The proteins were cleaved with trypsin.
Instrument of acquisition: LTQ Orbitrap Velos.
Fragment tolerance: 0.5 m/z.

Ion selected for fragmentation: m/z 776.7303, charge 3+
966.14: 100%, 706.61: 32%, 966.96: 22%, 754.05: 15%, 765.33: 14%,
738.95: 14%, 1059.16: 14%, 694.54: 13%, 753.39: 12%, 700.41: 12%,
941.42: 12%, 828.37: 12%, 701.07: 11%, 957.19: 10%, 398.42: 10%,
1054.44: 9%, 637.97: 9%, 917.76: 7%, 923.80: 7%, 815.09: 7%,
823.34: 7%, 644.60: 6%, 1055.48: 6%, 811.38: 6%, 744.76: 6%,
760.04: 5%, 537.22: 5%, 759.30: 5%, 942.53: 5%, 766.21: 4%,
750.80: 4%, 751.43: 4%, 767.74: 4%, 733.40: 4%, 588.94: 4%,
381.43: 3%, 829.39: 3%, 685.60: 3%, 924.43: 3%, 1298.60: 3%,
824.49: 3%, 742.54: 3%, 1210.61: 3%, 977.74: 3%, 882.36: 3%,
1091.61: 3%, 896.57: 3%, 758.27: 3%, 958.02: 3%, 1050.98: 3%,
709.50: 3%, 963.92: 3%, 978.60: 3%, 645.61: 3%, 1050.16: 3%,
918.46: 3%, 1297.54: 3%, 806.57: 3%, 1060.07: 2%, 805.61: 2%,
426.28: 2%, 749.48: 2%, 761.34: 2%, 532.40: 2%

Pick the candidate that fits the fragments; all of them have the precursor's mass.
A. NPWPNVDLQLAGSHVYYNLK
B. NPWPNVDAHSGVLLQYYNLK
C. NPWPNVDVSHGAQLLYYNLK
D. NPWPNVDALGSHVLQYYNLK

Chosen: B (NPWPNVDAHSGVLLQYYNLK). b and y ions matched in the spectrum: 14 for A, 21 for B, 16 for C and 19 for D.

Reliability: 99%
Assignments: 537.22 [y4] | 700.41 [y5] | 828.37 [y6] | 941.42 [y7] | 1054.44 [y8] | 1210.61 [y10] | 1297.54 [y11] | 753.39 [y13++] | 966.14 [y17++] | 1059.16 [y18++] | 706.61 [y18+++] | 738.95 [y19+++] | 823.34 [b7] | 637.97 [b12++] | 694.54 [b13++] | 750.80 [b14++] | 815.09 [b15++] | 896.57 [b16++] | 1091.61 [b19++] | 924.43 [y7-NH3] | 957.19 [y17-H2O++] | 824.49 [b7 iso1] | 829.39 [y6 iso1] | 942.53 [y7 iso1] | 1055.48 [y8 iso1]